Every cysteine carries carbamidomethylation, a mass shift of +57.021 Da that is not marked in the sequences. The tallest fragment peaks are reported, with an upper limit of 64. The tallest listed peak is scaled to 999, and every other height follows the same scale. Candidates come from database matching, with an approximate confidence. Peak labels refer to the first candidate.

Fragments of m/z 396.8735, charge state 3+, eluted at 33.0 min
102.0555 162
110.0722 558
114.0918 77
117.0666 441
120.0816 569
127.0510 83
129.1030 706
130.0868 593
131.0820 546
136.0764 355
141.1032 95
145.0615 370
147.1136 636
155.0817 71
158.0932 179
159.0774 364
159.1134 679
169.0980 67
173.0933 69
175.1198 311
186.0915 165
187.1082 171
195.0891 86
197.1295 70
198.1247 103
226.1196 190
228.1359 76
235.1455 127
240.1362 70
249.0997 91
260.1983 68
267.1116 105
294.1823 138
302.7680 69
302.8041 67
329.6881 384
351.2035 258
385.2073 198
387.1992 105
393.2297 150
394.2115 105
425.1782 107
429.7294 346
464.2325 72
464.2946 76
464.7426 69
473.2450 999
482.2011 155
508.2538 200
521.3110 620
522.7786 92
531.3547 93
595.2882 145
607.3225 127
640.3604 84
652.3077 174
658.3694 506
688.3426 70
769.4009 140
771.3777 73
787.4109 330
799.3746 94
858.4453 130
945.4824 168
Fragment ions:
y1: 147.1136
y2: 294.1823
y3: 351.2035
y5: 521.3110
y6: 658.3694
y6 2+: 329.6881
y7: 787.4109
y7 2+: 394.2115
y8: 858.4453
y8 2+: 429.7294
y9: 945.4824
y9 2+: 473.2450
y10 2+: 522.7786
b2: 145.0615
y1-H2O: 129.1030
y1-NH3: 130.0868
y7-H2O: 769.4009
y7-H2O 2+: 385.2073
b2-H2O: 127.0510
b3-H2O: 226.1196
a2: 117.0666
int SA-CO: 131.0820
int SA: 159.0774
int SV-CO: 159.1134
int SV-H2O: 169.0980
int SV: 187.1082
int HG: 195.0891
int GLG: 228.1359
int EH-H2O: 249.0997
int EH: 267.1116
int SAEH: 425.1782
immonium E: 102.0555
immonium H: 110.0722
immonium F: 120.0816
Ranked matches:
1. GSVSAEHGLGFK | almost certain
Mods: none
Elemental formula: C52H81N15O17
Mass error: +4.4 ppm
Intensity explained: 75%
Bond coverage: 9 of 11
Precursor neutral mass: 1187.599 Da
Order not shown by the fragments: G1-S2, G8-L9

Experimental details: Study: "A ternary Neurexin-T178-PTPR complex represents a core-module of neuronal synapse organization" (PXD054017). Species listed for the study: Mus musculus and Rattus norvegicus. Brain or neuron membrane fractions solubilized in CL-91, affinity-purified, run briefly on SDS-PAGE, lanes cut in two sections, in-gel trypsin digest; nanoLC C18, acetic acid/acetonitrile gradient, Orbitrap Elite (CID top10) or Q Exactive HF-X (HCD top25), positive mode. Digest: trypsin. Fragmentation by HCD.